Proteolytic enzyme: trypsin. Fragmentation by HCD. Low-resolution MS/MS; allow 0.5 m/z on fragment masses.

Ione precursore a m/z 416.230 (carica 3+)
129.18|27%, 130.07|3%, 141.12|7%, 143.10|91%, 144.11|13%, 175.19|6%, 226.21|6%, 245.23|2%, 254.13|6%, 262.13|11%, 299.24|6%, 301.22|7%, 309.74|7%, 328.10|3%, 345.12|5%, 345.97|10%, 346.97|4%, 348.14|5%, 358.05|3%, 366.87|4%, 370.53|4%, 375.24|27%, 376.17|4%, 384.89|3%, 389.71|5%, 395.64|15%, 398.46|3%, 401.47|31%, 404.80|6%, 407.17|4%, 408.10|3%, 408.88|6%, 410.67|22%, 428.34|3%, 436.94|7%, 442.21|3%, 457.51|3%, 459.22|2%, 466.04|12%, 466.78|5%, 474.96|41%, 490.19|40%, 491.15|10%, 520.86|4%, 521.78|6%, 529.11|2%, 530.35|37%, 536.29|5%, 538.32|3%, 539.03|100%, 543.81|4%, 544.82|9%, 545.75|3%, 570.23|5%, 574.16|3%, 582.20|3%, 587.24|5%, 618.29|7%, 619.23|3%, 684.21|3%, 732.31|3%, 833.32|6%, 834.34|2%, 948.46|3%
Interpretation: [+57.0215]-IKDTNKDISR 65%; else IK[+57.0215]DTNKDISR 20%; else anything else 15%
The site of the modification is ambiguous.
Measured neutral mass: 1245.668 Da
Explained peaks, taking the likeliest candidate: 143.10 a1, 175.19 y1, 262.13 y2, 299.24 b2, 309.74 y5++, 366.87 y6++, 375.24 y3, 376.17 y3 isotope, 466.04 y8-H2O++ or y8-NH3++, 474.96 y8++, 490.19 y4, 491.15 y4 isotope, 539.03 y9++, 618.29 y5, 619.23 y5 isotope, 732.31 y6, 833.32 y7, 834.34 y7 isotope, 948.46 y8